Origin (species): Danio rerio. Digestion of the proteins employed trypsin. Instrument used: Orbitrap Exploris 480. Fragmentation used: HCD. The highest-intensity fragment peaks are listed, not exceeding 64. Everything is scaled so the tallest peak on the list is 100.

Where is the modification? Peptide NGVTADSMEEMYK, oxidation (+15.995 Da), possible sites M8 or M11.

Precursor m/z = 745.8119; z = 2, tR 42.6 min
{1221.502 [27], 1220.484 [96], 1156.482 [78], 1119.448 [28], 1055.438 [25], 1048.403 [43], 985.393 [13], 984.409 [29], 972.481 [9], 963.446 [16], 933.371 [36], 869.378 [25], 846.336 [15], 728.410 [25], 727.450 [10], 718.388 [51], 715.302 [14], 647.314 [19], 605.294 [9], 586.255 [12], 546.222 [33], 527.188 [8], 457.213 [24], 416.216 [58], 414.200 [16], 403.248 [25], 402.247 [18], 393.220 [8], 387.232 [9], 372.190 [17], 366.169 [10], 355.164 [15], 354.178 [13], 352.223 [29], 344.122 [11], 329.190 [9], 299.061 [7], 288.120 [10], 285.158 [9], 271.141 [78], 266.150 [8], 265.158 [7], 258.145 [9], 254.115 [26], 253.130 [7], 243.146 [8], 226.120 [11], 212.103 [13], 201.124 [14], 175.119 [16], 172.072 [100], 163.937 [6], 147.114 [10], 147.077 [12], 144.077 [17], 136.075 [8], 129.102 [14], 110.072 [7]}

With the modification on M11 there is a fit to y3 at 457.213, y4 at 586.255 and y5 at 715.302; with it on M8 there is not. The answer is M11, corresponding to NGVTADSMEEM[+15.9949]YK.

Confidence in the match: 0.99
Peak assignments:
  147.114 y1
  457.213 y3
  586.255 y4
  715.302 y5
  846.336 y6
  933.371 y7
  1048.403 y8
  1119.448 y9
  1220.484 y10
  172.072 b2
  271.141 b3
  372.190 b4
  129.102 y1-H2O
  869.378 y7-CH4SO
  1055.438 y9-CH4SO
  1156.482 y10-CH4SO
  253.130 b3-H2O
  254.115 b3-NH3
  354.178 b4-H2O
  355.164 b4-NH3
  144.077 a2
  243.146 a3
  201.124 internal-VT
  258.145 internal-GVT
  288.120 internal-TAD
  136.075 imm(Y)